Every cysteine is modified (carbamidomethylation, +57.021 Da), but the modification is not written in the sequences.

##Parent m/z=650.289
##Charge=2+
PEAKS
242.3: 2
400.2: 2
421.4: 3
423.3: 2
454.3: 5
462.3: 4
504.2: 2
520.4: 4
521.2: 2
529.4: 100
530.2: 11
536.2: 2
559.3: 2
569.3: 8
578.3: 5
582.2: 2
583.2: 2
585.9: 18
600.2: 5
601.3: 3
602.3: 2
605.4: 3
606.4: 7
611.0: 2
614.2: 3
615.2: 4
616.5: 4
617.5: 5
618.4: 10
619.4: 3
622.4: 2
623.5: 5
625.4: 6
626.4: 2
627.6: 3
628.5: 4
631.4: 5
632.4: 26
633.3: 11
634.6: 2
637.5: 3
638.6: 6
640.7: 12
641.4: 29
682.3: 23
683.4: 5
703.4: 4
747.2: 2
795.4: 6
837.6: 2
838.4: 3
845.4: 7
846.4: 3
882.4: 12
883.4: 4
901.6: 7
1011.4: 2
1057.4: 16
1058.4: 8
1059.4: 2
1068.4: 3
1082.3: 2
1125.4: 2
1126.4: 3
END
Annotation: y4 = 462.3, y5 +Y = 625.4, y6 +G = 682.3, y7 +L = 795.4, y8 +S = 882.4, y10 +GE = 1068.4, y11²⁺ +S = 578.3, b7 = 618.4, b9 +GY = 838.4, b5-H2O = 400.2, b7-H2O = 600.2, a12 = 1125.4, p-H2O²⁺ = 641.4, b7 M+1 = 619.4, y5 M+1 = 626.4, y6 M+1 = 683.4, y8 M+1 = 883.4
Interpretation: GSSGESLGYEDAK - very high
Mods: none; Intensity explained: 27%; Bonds covered: 7 of 12; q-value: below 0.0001; Residues whose order the peaks leave open: G1-S2, G4-E5, E10-K13

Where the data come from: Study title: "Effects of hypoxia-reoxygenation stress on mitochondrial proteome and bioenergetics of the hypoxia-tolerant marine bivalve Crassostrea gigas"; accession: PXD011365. Organism: Magallana gigas. The enzyme used for digestion was trypsin. Fragment masses are of low resolution, good to about 0.5 m/z.